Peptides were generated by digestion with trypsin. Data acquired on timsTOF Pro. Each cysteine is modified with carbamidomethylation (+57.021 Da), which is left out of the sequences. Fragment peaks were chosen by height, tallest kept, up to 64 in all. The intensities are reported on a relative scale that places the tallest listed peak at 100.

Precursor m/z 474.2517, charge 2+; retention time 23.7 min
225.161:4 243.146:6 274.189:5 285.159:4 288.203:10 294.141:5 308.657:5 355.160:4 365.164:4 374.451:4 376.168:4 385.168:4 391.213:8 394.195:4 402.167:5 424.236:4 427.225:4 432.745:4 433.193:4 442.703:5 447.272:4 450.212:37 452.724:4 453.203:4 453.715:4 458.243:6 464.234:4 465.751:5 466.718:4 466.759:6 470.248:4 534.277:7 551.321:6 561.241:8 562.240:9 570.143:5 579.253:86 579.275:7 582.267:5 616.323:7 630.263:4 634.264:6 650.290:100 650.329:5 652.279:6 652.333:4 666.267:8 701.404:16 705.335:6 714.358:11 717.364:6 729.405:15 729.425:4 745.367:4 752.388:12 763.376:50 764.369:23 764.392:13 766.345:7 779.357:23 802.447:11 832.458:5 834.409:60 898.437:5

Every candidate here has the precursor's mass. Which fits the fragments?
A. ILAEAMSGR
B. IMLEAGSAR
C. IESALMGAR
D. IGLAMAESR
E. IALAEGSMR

Answer: E (IALAEGSMR).

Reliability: confident
Peak identities: 450.212: y(4), 579.253: y(5), 650.290: y(6), 763.376: y(7), 834.409: y(8), 376.168: y(3)-NH3, 561.241: y(5)-H2O, 745.367: y(7)-H2O